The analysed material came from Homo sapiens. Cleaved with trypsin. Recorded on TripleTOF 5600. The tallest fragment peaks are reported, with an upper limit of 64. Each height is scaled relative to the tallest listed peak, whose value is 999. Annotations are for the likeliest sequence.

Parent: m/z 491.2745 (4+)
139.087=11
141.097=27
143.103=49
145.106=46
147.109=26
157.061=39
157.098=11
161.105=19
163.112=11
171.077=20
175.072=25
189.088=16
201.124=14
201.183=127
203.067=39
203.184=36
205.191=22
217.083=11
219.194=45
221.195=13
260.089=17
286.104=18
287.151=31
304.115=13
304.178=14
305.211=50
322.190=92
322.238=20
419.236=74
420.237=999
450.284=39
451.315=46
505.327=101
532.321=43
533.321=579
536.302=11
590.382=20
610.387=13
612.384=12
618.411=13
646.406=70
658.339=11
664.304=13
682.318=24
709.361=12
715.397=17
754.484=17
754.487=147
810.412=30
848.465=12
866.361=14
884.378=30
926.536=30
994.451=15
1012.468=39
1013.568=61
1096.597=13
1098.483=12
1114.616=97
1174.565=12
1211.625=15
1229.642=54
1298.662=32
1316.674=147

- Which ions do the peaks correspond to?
  451.32: y1+ +K(itraq8); 754.49: y3+ +FR; 926.54: y5+ +GD; 1013.57: y6+ +S; 1114.62: y7+ +T; 1229.64: y8+ +D; 1316.67: y9+ +S; 420.24: b1+ +(itraq8)-D; 533.32: b2+ +I; 646.41: b3+ +I; 848.47: b5+ +SD; 1096.60: y7-H2O+; 1211.63: y8-H2O+; 1298.66: y9-H2O+; 505.33: a2+; 618.41: a3+; 171.08: internal-TS-H2O; 175.07: internal-SD-CO; 189.09: internal-TS; 201.12: internal-IS; 203.07: internal-SD; 217.08: internal-DT; 260.09: internal-SGD; 286.10: internal-SDT-H2O; 304.12: internal-SDT; 304.18: internal-FR; 305.21: cleaved tag

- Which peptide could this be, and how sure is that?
  (itraq8)-DIISDTSGDFRK(itraq8)
Posterior probability: 99%